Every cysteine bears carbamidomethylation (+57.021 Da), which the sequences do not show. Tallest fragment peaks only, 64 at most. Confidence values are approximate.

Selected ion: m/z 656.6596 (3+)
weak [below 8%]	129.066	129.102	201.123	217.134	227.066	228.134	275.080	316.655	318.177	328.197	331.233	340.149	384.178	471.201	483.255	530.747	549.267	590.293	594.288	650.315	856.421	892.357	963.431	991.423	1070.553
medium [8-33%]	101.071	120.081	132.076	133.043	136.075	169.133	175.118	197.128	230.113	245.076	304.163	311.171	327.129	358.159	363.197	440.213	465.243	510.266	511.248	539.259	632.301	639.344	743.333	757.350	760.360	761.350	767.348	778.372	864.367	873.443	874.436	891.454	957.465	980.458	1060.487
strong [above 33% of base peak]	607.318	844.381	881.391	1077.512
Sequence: LGTNYTQLPVNCPFSTR (confidence 99%)
Mods: only the fixed ones
Theoretical neutral mass: 1966.9571 Da
Share of listed intensity explained: 70%
Backbone bonds with an ion: 11 of 16
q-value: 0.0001
Neutral mass: 1966.957 Da
Order not shown by the fragments: L1-Y5, S15-T16
Ion assignments: 175.12 [y1 +R] | 363.20 [y3 +ST] | 510.27 [y4 +F] | 607.32 [y5 +P] | 304.16 [y5^2+] | 767.35 [y6 +C] | 384.18 [y6^2+] | 881.39 [y7 +N] | 980.46 [y8 +V] | 1077.51 [y9 +P] | 539.26 [y9^2+] | 549.27 [b5] | 650.32 [b6 +T] | 778.37 [b7 +Q] | 891.45 [b8 +L] | 590.29 [y5-17] | 864.37 [y7-17] | 963.43 [y8-17] | 1060.49 [y9-17] | 530.75 [y9-17^2+] | 632.30 [b6-18] | 760.36 [b7-18] | 761.35 [b7-17] | 873.44 [b8-18] | 874.44 [b8-17] | 1070.55 [b10-17] | 169.13 [PV-28 internal] | 197.13 [PV internal] | 230.11 [TQ internal] | 275.08 [NC internal] | 311.17 [PVN internal] | 471.20 [PVNC internal] | 101.07 [Imm-Q] | 120.08 [Imm-F] | 133.04 [Imm-C(cam)] | 136.08 [Imm-Y]

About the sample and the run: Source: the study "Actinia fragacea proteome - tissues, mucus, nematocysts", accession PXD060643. Sample species: Actinia fragacea. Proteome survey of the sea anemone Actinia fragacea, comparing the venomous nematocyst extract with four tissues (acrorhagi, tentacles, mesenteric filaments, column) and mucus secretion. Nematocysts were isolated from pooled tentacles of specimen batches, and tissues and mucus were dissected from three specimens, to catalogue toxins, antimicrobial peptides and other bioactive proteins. The sample: material: nematocysts; extract: SDT buffer protein extract, trypsin digest. Proteolysis was carried out with trypsin. Measured on Q Exactive HF.